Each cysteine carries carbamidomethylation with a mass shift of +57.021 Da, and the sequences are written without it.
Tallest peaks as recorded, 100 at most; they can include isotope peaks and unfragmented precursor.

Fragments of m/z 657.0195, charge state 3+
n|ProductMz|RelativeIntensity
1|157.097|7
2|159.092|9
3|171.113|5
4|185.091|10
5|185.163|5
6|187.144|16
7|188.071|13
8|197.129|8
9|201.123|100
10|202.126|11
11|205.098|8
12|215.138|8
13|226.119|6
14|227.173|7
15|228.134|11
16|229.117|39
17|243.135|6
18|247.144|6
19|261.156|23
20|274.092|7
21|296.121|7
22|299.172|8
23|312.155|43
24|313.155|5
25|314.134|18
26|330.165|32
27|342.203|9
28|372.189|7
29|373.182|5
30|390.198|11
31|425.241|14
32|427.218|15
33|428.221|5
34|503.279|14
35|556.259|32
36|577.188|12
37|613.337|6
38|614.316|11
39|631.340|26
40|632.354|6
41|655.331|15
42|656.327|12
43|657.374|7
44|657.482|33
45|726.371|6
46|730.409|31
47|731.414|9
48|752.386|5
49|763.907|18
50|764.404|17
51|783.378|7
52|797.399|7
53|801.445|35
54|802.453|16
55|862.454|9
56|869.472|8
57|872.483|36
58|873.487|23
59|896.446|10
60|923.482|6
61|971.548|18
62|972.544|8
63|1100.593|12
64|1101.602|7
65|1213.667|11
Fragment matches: 261.156 y(2) | 390.198 y(3) | 503.279 y(4) | 631.340 y(5) | 730.409 y(6) | 801.445 y(7) | 872.483 y(8) | 971.548 y(9) | 1100.593 y(10) | 1213.667 y(11) | 763.907 y(14)^2+ | 229.117 b(2) | 330.165 b(3) | 372.189 y(3)-H2O | 614.316 y(5)-NH3 | 862.454 y(16)-NH3^2+ | 312.155 b(3)-H2O | 425.241 b(4)-H2O | 201.123 a(2) | 157.097 internal-PS-CO | 171.113 internal-VA | 185.091 internal-PS | 187.144 internal-IT-CO | 197.129 internal-IT-H2O | 215.138 internal-IT | 228.134 internal-VQ | 243.135 internal-EL | 296.121 internal-PSE-H2O | 299.172 internal-AVQ | 314.134 internal-PSE | 342.203 internal-LEV | 427.218 internal-LPSE | 556.259 internal-PSELE | 655.331 internal-PSELEV | 202.126 a(2) isotope | 313.155 b(3)-H2O isotope | 428.221 internal-LPSE isotope | 731.414 y(6) isotope | 764.404 y(14)^2+ isotope | 802.453 y(7) isotope | 873.487 y(8) isotope | 972.544 y(9) isotope | 1101.602 y(10) isotope
ID: DITLPSELEVAAVQIENK (prob. 99%)
Calculated mass: 1968.0415 Da
Error: -2.5 ppm
Bond coverage: 13 of 17
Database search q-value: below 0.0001
Precursor neutral mass: 1968.037 Da
Residues the ladder does not order: D1-I2, P5-E7, N17-K18

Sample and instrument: Species: Cricetulus griseus. Sample details: strain: CHO-K1 (monoclonal antibody producing); material: cells; medium: SFM-II; treatment: temperature shift to 31 °C. The proteins underwent trypsin digestion. Mass spectrometer: Orbitrap Eclipse. Fragmentation method: HCD.